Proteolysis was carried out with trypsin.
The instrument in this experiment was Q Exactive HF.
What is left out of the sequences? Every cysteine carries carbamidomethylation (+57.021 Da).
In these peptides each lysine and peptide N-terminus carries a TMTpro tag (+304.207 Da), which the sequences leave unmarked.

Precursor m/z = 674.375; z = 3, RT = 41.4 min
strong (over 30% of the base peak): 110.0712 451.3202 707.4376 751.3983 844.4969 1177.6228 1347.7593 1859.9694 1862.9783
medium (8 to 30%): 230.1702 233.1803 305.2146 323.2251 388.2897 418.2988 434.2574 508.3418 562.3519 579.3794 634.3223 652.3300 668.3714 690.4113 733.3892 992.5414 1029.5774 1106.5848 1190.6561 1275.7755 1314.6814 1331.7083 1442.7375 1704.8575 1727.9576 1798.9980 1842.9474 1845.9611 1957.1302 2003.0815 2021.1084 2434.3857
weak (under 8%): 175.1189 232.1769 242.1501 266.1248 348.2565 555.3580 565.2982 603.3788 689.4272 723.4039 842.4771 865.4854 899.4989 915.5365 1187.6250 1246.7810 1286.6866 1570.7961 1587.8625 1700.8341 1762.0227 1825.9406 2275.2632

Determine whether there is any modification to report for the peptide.
Negative.

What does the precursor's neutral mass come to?
2020.103 Da, i.e. (m/z − 1.00728) × 3.

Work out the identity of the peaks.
{"y1+ +K": 451.3202, "y2+ +Q": 579.3794, "y3+ +Q": 707.4376, "y4+ +H": 844.4969, "y5+ +A": 915.5365, "y6+ +N": 1029.5774, "y11+": 1587.8625, "b1+ +E": 434.2574, "b2+ +M": 565.2982, "b3+ +S": 652.3300, "b4+ +V": 751.3983, "b6+ +LQ": 992.5414, "b7+ +N": 1106.5848, "b8+ +A": 1177.6228, "b9+ +H": 1314.6814, "b10+ +Q": 1442.7375, "b11+ +Q": 1570.7961, "y2-NH3+": 562.3519, "y3-H2O+": 689.4272, "y3-NH3+": 690.4113, "b3-H2O+": 634.3223, "b4-H2O+": 733.3892, "a4+": 723.4039, "a9+": 1286.6866, "precursor-H2O+++": 668.3714, "precursor+": 2021.1084, "internal LQ": 242.1501, "internal HQ": 266.1248, "Imm-H": 110.0712, "whole tag": 305.2146}

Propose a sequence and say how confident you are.
EMSVLQNAHQQK
How sure: secure, 99%
Also possible: none

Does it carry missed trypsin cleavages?
It has none.

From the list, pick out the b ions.
b1, b2, b3, b4, b6, b7, b8, b9, b10 and b11.

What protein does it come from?
Thyroid hormone receptor interactor 11 (Trip11, A0A8I5ZKA2), residues 233 to 244 (not unique: other genes encoding it, 1).

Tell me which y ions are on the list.
y1, y2, y3, y4, y5, y6 and y11.